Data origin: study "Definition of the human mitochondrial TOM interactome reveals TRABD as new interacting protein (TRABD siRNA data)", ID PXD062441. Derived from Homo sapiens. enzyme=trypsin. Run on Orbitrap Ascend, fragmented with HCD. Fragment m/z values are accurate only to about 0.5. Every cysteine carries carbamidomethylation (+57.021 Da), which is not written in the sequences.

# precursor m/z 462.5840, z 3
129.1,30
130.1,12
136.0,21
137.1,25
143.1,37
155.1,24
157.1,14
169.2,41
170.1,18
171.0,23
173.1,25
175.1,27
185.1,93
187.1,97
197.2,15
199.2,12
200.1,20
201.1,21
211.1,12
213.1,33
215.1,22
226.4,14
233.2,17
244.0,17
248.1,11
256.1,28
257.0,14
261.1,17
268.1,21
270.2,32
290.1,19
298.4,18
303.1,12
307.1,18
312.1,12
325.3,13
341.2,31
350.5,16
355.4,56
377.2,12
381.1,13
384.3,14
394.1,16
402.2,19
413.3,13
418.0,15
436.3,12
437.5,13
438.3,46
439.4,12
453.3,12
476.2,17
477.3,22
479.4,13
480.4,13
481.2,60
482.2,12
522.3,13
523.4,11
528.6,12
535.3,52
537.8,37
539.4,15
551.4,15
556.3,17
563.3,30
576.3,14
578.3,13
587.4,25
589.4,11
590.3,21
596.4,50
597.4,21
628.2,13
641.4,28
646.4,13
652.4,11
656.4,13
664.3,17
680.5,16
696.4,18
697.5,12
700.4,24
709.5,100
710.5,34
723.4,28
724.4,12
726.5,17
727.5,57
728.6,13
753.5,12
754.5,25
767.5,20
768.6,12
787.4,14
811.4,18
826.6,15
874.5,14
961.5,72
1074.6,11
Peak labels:
mz,ion
185.1,y1 +R(+10)
476.2,y3 +YQ
563.3,y4 +S
700.4,y5 +H
787.4,y6 +S
874.5,y7 +S
961.5,y8 +S
481.2,y8 2+
1074.6,y9 +L
587.4,y10 2+ +V
213.1,b2 +VI
136.0,Y immonium
Rank 1: VIVLSSSHSYQR(+10) (high, 99%)
Modified residues: a heavy SILAC label on R12
Formula: C54[13C]6H98N14[15N]4O19
Mass error: -2.6 ppm
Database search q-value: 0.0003
Protein match: Proteasome assembly chaperone 2 (PSMG2, Q969U7)
Neutral mass: 1384.730 Da